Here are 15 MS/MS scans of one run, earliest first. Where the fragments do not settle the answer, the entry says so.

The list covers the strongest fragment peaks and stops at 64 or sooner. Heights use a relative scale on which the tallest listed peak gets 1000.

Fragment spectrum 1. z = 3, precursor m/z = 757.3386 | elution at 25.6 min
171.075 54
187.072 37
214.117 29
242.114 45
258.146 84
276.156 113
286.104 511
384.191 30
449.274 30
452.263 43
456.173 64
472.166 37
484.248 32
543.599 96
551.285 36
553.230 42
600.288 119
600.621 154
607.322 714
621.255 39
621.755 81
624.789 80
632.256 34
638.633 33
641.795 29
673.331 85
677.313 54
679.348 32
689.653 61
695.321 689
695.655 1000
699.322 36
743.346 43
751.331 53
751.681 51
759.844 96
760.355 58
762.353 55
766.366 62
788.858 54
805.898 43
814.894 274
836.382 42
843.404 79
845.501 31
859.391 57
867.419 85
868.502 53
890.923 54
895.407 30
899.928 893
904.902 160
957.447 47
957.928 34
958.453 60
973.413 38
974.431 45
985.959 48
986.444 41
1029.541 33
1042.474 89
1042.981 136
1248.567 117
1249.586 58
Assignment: GEP[Oxidation]GDP[Oxidation]GPP[Oxidation]GLP[Oxidation]GTSVRDEDEK
Estimated confidence: about even, 40%
Competing matches: none close
Peak identities: 187.07 b2 | 258.15 y2-H2O | 276.16 y2 | 286.10 internal P[Oxidation]GD | 456.17 internal P[Oxidation]GDP[Oxidation]G | 472.17 b5 | 551.29 internal P[Oxidation]GPP[Oxidation]GL | 553.23 internal P[Oxidation]GDP[Oxidation]GP | 624.79 y11++ | 695.32 y20+++ | 695.66 y20+++ 13C | 751.33 p-H2O+++ | 766.37 y14++ | 814.89 y15++ | 843.40 y16++ | 890.92 y17-H2O++ | 899.93 y17++ | 957.45 y18++ | 985.96 y19++ | 1042.47 y20++ | 1042.98 y20++ 13C | 1248.57 y11

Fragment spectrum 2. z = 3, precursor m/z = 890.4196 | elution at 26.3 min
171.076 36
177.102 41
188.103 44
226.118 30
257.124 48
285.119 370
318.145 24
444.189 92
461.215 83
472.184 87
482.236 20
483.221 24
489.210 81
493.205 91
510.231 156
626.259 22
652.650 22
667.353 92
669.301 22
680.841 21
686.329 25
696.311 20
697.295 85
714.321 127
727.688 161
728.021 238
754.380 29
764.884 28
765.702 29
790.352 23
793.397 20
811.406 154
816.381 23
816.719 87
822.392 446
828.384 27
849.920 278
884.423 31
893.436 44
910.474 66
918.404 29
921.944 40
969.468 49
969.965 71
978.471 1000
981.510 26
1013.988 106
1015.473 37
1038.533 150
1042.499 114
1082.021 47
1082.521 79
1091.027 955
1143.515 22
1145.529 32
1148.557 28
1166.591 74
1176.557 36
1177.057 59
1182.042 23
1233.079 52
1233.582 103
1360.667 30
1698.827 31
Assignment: GFP[Oxidation]GNPGAP[Oxidation]GSP[Oxidation]GPAGHQGAVGSP[Oxidation]GPAGPR
Estimated confidence: more likely than not, 65%
Competing matches: none close
Peak identities: 171.08 internal P[Oxidation]G | 177.10 a2 | 226.12 internal PGA | 257.12 internal QGA | 285.12 internal P[Oxidation]GN | 318.15 b3 | 461.22 a5 | 472.18 b5-NH3 | 483.22 internal PGAP[Oxidation]GS | 489.21 b5 | 510.23 internal P[Oxidation]GNPGA | 626.26 b7-NH3 | 667.35 y7 | 680.84 y15++ | 686.33 a8 | 696.31 b8-H2O | 697.30 b8-NH3 | 714.32 b8 | 754.38 y8 | 764.88 y17++ | 793.40 y18++ | 811.41 y9 | 822.39 y28+++ | 849.92 y19++ | 884.42 p-H2O+++ | 893.44 y20++ | 910.47 y10 | 921.94 y21++ | 969.47 y22-H2O++ | 969.97 y22-NH3++ | 978.47 y22++ | 981.51 y11 | 1013.99 y23++ | 1038.53 y12 | 1042.50 y24++ | 1082.02 y25-H2O++ | 1082.52 y25-NH3++ | 1091.03 y25++ | 1166.59 y13 | 1176.56 y27++ | 1177.06 y27++ 13C | 1233.08 y28++ | 1233.58 y28++ 13C | 1360.67 y15 | 1698.83 y19

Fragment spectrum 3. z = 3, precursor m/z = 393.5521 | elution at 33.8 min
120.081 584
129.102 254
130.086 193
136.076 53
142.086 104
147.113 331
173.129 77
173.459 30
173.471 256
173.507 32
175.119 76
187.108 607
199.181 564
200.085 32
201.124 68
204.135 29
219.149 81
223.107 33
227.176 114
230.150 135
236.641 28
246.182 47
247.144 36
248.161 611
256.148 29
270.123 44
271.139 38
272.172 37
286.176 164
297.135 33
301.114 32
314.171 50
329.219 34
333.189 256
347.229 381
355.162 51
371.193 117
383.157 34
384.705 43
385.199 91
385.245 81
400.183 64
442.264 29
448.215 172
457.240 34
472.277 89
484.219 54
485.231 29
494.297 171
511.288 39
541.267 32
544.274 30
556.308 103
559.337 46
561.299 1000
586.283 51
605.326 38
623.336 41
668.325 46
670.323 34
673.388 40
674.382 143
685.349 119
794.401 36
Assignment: VK[Carboxymethyl]VGNEFVTK
Estimated confidence: more likely than not, 65%
Competing matches: none close
Peak identities: 120.08 immonium F | 129.10 y1-H2O | 130.09 y1-NH3 | 147.11 y1 | 230.15 y2-H2O | 248.16 y2 | 271.14 internal VGN | 286.18 b2 | 301.11 internal GNE | 329.22 y3-H2O | 347.23 y3 | 385.25 b3 | 400.18 internal VGNE | 442.26 b4 | 457.24 b8-H2O++ | 494.30 y4 | 556.31 b5 | 605.33 y5-H2O | 623.34 y5 | 668.33 b6-NH3 | 685.35 b6 | 794.40 y7

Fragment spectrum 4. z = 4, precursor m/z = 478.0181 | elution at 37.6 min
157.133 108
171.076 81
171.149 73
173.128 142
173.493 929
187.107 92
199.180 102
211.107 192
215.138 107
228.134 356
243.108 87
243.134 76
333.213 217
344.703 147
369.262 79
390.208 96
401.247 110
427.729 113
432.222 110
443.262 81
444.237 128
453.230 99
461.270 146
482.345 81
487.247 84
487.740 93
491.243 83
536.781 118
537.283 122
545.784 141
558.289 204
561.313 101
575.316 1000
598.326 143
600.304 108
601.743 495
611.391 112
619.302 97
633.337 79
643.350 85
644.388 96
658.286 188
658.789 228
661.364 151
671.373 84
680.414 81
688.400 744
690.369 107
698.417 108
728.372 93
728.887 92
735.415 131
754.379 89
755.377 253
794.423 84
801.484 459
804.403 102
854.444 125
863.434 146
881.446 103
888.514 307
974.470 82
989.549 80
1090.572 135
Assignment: VQLLHSQNTSLINQK[Carboxymethyl]K
Estimated confidence: more likely than not, 65%
Competing matches: VQLLHSQNTSLINQKK[Carboxymethyl] - less likely, 10%
The doubt is over which residue is modified.
Peak identities, taking the likeliest candidate: 211.11 b2-NH3 | 228.13 b2 | 243.11 internal QN | 333.21 y2 | 344.70 y5++ | 401.25 y6++ | 443.26 y3-H2O | 461.27 y3 | 545.78 b10-H2O++ | 558.29 y4-NH3 | 561.31 y14+++ | 575.32 y4 | 661.36 b6-NH3 | 671.37 y5-NH3 | 688.40 y5 | 801.48 y6 | 888.51 y7 | 1090.57 b10-H2O

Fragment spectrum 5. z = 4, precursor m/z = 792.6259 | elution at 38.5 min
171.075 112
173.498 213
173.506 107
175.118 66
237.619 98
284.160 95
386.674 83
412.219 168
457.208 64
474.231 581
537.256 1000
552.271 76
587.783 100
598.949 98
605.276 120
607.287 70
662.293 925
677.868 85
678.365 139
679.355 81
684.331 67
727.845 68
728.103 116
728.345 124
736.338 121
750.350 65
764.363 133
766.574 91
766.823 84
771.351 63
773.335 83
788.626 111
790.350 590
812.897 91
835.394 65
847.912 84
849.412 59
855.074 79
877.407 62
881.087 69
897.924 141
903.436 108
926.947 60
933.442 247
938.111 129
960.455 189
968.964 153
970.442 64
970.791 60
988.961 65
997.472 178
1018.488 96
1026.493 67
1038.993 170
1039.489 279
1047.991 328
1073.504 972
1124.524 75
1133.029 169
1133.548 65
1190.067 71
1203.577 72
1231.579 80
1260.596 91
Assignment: GGAGPP[Oxidation]GPEGGKGPAGP[Oxidation]PGP[Oxidation]PGAAGTP[Oxidation]GLQGMP[Oxidation]GER
Estimated confidence: less likely, 15%
Competing matches: GGAGPPGPEGGKGP[Oxidation]AGP[Oxidation]P[Oxidation]GPPGAAGTP[Oxidation]GLQGMP[Oxidation]GER - less likely, 10%; GGAGPPGPEGGKGP[Oxidation]AGP[Oxidation]PGPP[Oxidation]GAAGTP[Oxidation]GLQGMP[Oxidation]GER - less likely, 5%
The doubt is over which residue is modified.
Peak identities, taking the likeliest candidate: 171.08 internal P[Oxidation]G | 175.12 y1 | 237.62 y4++ | 284.16 internal P[Oxidation]GL | 386.67 y7-H2O++ | 412.22 internal P[Oxidation]GLQ | 457.21 y4-NH3 | 474.23 y4 | 537.26 y10++ | 587.78 y11++ | 605.28 y5 | 607.29 b8 | 662.29 y6 | 764.36 b19++ | 790.35 y7 | 897.92 b22++ | 903.44 y8 | 933.44 b23++ | 960.46 y9 | 968.96 b24++ | 988.96 b25-NH3++ | 997.47 b25++ | 1018.49 y22++ | 1038.99 b26-H2O++ | 1039.49 b26-NH3++ | 1047.99 b26++ | 1073.50 y10 | 1124.52 b28-NH3++ | 1133.03 b28++ | 1203.58 b15 | 1231.58 y12 | 1260.60 b16

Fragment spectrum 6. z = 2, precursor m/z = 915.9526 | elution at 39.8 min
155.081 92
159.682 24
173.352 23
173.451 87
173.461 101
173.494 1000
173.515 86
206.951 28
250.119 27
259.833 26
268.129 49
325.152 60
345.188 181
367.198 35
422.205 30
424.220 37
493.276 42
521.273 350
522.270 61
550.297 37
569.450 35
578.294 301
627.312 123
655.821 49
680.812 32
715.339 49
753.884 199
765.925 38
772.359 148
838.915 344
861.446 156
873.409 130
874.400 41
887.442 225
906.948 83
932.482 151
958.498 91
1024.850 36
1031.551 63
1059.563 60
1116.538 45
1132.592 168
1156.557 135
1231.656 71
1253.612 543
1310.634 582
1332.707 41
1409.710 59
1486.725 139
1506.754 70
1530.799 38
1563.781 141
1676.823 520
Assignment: GPP[Oxidation]GPVGPP[Oxidation]GLTGPSGEP[Oxidation]GR
Estimated confidence: more likely than not, 75%
Competing matches: none close
Peak identities: 155.08 b2 | 250.12 b3-H2O | 268.13 b3 | 325.15 b4 | 345.19 y3 | 367.20 internal P[Oxidation]GPV | 422.21 b5 | 424.22 internal P[Oxidation]GPVG | 493.28 a6 | 521.27 b6 | 550.30 a7 | 578.29 b7 | 627.31 y13++ | 655.82 y14++ | 715.34 y7 | 753.88 y16++ | 772.36 y8 | 838.92 y18++ | 873.41 y9 | 887.44 y19++ | 906.95 p-H2O++ | 958.50 b11 | 1156.56 y12 | 1253.61 y13 | 1310.63 y14 | 1409.71 y15 | 1486.73 b17 | 1506.75 y16 | 1563.78 y17 | 1676.82 y18

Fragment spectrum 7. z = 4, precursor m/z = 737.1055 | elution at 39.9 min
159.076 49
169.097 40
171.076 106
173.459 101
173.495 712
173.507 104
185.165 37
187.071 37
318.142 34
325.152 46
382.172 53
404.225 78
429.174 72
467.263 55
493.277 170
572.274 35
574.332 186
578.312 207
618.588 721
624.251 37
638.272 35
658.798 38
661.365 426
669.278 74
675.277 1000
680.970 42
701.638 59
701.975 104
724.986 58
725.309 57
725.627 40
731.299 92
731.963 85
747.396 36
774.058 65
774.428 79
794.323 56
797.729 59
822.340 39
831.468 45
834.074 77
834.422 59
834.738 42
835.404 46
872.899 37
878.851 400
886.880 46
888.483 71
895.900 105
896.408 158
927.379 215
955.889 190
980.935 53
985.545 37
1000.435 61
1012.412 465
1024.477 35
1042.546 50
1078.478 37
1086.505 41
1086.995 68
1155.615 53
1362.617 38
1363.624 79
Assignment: GDAGQP[Oxidation]GEKGSP[Oxidation]GPQGPP[Oxidation]GAP[Oxidation]GPGGISGITGAR
Estimated confidence: less likely, 35%
Competing matches: none close
Peak identities: 325.15 internal GPP[Oxidation]G | 382.17 internal P[Oxidation]GPGG | 404.23 y4 | 429.17 b5 | 493.28 y11++ | 574.33 y6 | 578.31 y13++ | 661.37 y7 | 747.40 y17++ | 831.47 y9 | 895.90 b20++ | 896.41 b20++ 13C | 980.94 b22++ | 985.55 y11 | 1000.44 b11 | 1155.62 y13

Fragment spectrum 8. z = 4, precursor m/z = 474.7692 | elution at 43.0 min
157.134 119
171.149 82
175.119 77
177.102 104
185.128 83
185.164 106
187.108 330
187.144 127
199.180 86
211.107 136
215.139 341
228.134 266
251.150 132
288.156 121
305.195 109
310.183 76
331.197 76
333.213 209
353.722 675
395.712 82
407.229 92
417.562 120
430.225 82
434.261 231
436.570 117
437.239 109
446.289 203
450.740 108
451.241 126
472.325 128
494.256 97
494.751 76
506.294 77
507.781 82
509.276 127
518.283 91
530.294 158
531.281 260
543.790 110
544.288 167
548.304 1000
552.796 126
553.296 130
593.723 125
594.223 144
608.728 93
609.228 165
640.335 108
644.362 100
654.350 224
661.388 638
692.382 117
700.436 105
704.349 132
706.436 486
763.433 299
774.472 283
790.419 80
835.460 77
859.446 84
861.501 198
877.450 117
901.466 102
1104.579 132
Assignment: VQLLHTQNTSLINTK[Carboxymethyl]K
Estimated confidence: less likely, 35%
Competing matches: VQLLHTQNTSLINTKK[Carboxymethyl] - less likely, 5%
The doubt is over which residue is modified.
Peak identities, taking the likeliest candidate: 211.11 b2-NH3 | 228.13 b2 | 331.20 y5++ | 333.21 y2 | 434.26 y3 | 509.28 b9-H2O++ | 518.28 b9++ | 530.29 y4-H2O | 531.28 y4-NH3 | 548.30 y4 | 552.80 b10-H2O++ | 553.30 b10-H2O++ 13C | 644.36 y5-NH3 | 661.39 y5 | 774.47 y6 | 861.50 y7 | 1104.58 b10-H2O

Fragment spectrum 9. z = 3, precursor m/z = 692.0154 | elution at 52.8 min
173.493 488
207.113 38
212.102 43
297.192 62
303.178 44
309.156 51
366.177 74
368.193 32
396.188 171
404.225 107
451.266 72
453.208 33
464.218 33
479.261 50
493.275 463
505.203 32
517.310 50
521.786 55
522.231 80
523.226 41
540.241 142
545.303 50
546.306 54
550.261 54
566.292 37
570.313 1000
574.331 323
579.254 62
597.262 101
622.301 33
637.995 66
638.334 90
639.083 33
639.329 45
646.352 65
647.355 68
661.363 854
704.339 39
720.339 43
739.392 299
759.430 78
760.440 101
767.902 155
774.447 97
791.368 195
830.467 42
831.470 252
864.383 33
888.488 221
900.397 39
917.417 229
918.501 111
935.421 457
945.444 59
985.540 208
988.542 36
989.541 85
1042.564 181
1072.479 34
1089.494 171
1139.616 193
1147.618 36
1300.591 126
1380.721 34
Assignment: GSP[Oxidation]GPQGPP[Oxidation]GAPGPGGISGITGAR
Estimated confidence: more likely than not, 70%
Competing matches: none close
Peak identities: 212.10 internal GPG | 303.18 y3 | 309.16 internal PGPG | 366.18 internal PGPGG | 396.19 internal P[Oxidation]GPQ | 404.23 y4 | 453.21 internal P[Oxidation]GPQG | 479.26 internal PGPGGI | 493.28 y11++ | 517.31 y5 | 521.79 y12++ | 522.23 b6-H2O | 540.24 b6 | 550.26 internal P[Oxidation]GPQGP | 570.31 y13++ | 574.33 y6 | 579.25 b7-H2O | 597.26 b7 | 661.36 y7 | 739.39 y17++ | 767.90 y18++ | 774.45 y8 | 831.47 y9 | 864.38 b10 | 888.49 y10 | 917.42 b11-H2O | 935.42 b11 | 985.54 y11 | 1042.56 y12 | 1072.48 b13-NH3 | 1089.49 b13 | 1139.62 y13 | 1300.59 b16 | 1380.72 y16

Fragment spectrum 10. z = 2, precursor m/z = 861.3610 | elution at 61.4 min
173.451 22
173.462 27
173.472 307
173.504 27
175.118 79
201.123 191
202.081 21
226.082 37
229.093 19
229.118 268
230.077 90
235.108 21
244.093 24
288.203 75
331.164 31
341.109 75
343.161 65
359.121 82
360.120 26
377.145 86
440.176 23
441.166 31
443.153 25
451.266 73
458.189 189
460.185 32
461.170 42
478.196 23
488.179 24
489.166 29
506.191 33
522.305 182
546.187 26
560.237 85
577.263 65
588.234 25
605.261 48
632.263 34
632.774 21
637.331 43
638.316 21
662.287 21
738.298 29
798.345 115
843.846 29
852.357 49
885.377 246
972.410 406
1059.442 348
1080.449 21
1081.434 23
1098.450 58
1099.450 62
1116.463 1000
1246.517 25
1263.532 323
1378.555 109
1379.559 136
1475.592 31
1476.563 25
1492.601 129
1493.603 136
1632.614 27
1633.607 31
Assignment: VENDFGSSSC[Carboxymethyl]DAYLR selected as M+1
Estimated confidence: almost certain, 99%
Competing matches: none close
Peak identities: 175.12 y1 | 201.12 a2 | 202.08 internal ND-CO | 226.08 internal EN-H2O | 229.12 b2 | 230.08 internal ND | 235.11 internal AY | 244.09 internal EN | 288.20 y2 | 341.11 internal END-H2O | 343.16 b3 | 359.12 internal END | 377.15 internal NDF | 440.18 b4-H2O | 441.17 b4-NH3 | 451.27 y3 | 458.19 b4 | 478.20 y8-NH3++ | 506.19 internal ENDF | 522.31 y4 | 577.26 a5 | 588.23 b5-NH3 | 605.26 b5 | 632.26 y11++ | 637.33 y5 | 738.30 y13-NH3++ | 798.35 y6 | 885.38 y7 | 972.41 y8 | 1059.44 y9 | 1098.45 y10-H2O | 1099.45 y10-H2O 13C | 1116.46 y10 | 1263.53 y11 | 1378.56 y12 | 1379.56 y12 13C | 1492.60 y13 | 1493.60 y13 13C

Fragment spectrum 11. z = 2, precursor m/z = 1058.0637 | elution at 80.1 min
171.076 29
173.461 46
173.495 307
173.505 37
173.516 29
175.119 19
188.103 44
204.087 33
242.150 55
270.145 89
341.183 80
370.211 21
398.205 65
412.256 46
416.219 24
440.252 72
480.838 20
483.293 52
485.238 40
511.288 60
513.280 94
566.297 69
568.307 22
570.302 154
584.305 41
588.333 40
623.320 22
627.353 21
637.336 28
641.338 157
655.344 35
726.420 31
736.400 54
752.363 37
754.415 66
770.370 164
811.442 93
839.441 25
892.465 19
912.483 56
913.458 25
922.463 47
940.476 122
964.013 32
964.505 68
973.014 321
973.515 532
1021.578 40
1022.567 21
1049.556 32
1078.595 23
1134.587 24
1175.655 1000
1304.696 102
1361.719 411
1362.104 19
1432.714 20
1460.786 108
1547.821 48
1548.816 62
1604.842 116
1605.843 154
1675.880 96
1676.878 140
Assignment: GLP[Oxidation]GVAGSVGEPGPLGIAGPP[Oxidation]GAR
Estimated confidence: more likely than not, 70%
Competing matches: none close
Peak identities: 171.08 internal P[Oxidation]G | 175.12 y1 | 242.15 internal GIA | 270.15 internal P[Oxidation]GV | 341.18 b4 | 398.21 internal P[Oxidation]GVAG | 412.26 a5 | 440.25 b5 | 483.29 a6 | 485.24 internal P[Oxidation]GVAGS | 511.29 b6 | 513.28 y5 | 568.31 b7 | 570.30 y6 | 588.33 y13++ | 637.34 b8-H2O | 641.34 y7 | 655.34 b8 | 726.42 a9 | 736.40 b9-H2O | 754.42 b9 | 811.44 b10 | 912.48 a11 | 922.46 b11-H2O | 940.48 b11 | 964.01 y22-H2O++ | 964.51 y22-NH3++ | 973.01 y22++ | 973.52 y22++ 13C | 1021.58 y11 | 1049.56 p-NH3++ | 1078.60 y12 | 1175.66 y13 | 1304.70 b15 | 1361.72 b16 | 1460.79 y16 | 1547.82 y17 | 1548.82 y17 13C | 1604.84 y18 | 1605.84 y18 13C | 1675.88 y19 | 1676.88 y19 13C

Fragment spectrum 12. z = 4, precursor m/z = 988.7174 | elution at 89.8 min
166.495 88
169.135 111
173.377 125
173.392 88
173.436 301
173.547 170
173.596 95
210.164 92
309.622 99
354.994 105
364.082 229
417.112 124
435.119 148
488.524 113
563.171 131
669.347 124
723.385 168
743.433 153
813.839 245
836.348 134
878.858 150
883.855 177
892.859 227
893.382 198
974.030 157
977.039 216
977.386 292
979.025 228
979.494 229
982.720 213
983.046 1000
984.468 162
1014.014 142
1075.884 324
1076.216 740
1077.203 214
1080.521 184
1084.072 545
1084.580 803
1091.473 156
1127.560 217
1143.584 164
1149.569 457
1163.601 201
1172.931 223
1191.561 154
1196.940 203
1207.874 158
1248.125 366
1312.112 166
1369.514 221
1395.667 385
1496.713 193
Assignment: C[Carboxymethyl]SDAAGYPHATHDLEGTPLDAYSIQGQHTISPLDLAK selected as M+1
Estimated confidence: about even, 50%
Competing matches: none close
Peak identities: 364.08 b3 | 417.11 b4-H2O | 435.12 b4 | 563.17 b6 | 743.43 y7 | 813.84 b15++ | 883.86 b17-H2O++ | 892.86 b17++ | 1075.88 y30+++ | 1076.22 y30+++ 13C | 1084.07 y20++ | 1084.58 y20++ 13C | 1172.93 y33+++

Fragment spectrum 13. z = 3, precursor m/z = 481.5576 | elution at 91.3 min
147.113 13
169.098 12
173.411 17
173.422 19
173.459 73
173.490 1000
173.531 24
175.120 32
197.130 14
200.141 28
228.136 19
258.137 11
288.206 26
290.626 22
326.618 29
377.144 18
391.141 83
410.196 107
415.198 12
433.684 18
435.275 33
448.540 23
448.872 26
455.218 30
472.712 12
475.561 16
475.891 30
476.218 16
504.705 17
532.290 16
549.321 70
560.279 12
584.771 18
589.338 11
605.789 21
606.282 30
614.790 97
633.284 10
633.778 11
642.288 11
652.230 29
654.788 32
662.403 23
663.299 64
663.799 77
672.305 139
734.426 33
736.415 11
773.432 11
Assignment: VDGLNDEINFLR plus a calcium ion in place of two protons (+37.947 Da), site not determined
Estimated confidence: highly likely, 90%
Competing matches: none close
Peak identities: 175.12 y1 | 288.21 y2 | 410.20 y10+++ | 435.28 y3 | 448.54 y11+++ | 448.87 y11+++ 13C | 472.71 y7++ | 475.56 p-H2O+++ | 475.89 p-NH3+++ | 532.29 y4-NH3 | 549.32 y4 | 605.79 y10-H2O++ | 606.28 y10-NH3++ | 614.79 y10++ | 652.23 b6 | 662.40 y5 | 663.30 y11-H2O++ | 663.80 y11-H2O++ 13C | 672.31 y11++ | 773.43 y6-H2O

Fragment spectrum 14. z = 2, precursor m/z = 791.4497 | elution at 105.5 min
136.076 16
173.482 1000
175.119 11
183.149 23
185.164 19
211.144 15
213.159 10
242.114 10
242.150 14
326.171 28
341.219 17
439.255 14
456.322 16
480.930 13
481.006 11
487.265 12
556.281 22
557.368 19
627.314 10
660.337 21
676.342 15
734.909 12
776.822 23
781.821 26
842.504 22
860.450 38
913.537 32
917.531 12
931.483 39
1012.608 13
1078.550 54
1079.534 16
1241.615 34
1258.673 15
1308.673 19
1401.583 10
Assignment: IPLDMVAGLN[Deamidated]TPLVK
Estimated confidence: highly likely, 85%
Competing matches: none close
Peak identities: 183.15 a2 | 211.14 b2 | 439.26 b4 | 456.32 y4 | 557.37 y5 | 734.91 y14++ | 842.50 y8 | 913.54 y9 | 1012.61 y10 | 1258.67 y12

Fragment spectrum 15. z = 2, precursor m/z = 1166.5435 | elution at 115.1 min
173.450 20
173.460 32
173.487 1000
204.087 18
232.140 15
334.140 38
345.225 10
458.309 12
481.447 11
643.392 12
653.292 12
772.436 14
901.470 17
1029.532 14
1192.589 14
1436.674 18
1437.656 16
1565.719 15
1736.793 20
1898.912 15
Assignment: DFAVYGLEDEYQEEGQLLGR selected as M+1
Estimated confidence: almost certain, 99%
Competing matches: none close
Peak identities: 232.14 y2 | 334.14 b3 | 345.23 y3 | 458.31 y4 | 643.39 y6 | 653.29 b6 | 772.44 y7 | 901.47 y8 | 1029.53 y9 | 1192.59 y10 | 1436.67 y12 | 1565.72 y13 | 1898.91 y16

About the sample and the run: The sample originates from Sus scrofa. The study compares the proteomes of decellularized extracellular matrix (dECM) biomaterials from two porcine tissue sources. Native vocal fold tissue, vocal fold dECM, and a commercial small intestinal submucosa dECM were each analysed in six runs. The sample: material: vocal fold; treatment: decellularized. Digestion was done with trypsin. The measurements were made on Orbitrap Fusion.